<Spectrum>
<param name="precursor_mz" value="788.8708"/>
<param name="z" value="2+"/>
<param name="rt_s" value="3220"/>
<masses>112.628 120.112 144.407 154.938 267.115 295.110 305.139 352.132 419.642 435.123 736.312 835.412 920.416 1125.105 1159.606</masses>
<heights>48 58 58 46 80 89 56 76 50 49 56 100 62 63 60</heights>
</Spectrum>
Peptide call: M[+15.9949]FGAGYVSTGGPSTTK (prob. 0.60)
Precursor neutral mass: 1575.727 Da
Matched peaks: 267.115: a2, 295.110: b2, 352.132: b3, 835.412: y9

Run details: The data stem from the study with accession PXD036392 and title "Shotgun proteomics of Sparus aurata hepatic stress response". Source organism: Sparus aurata. The digestion used trypsin. Instrument | Q Exactive.